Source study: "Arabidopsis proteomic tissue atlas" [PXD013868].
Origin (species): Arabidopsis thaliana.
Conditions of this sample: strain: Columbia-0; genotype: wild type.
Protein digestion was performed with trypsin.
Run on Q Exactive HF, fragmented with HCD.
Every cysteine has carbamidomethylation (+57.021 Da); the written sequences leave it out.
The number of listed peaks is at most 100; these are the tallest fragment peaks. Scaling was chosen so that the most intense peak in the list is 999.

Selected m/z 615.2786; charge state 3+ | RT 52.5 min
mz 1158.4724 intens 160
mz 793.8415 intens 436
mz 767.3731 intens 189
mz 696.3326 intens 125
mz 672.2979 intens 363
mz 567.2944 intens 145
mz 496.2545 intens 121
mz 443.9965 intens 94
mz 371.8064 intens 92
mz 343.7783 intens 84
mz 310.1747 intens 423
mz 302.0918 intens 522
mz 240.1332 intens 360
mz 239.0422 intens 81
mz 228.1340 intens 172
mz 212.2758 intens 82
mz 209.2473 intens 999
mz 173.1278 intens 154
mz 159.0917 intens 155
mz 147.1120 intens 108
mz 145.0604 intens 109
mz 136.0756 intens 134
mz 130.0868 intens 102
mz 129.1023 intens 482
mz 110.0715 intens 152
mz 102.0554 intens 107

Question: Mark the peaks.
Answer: 147.1120 (y_1 +K), 310.1747 (y_2 +Y), 496.2545 (y_3 +W), 567.2944 (y_4 +A), 696.3326 (y_5 +E), 767.3731 (y_6 +A), 1158.4724 (y_9 +M[Oxidation]DE), 672.2979 (y_11^2 +GK), 793.8415 (y_13^2 +NE), 145.0604 (b_2 +GS), 129.1023 (y_1-H2O), 130.0868 (y_1-NH3), 240.1332 (b_3-H2O), 228.1340 (int IN), 102.0554 (immonium E), 136.0756 (immonium Y), 159.0917 (immonium W)

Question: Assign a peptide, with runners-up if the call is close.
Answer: GSINEGKM[Oxidation]DEAEAWYK (high)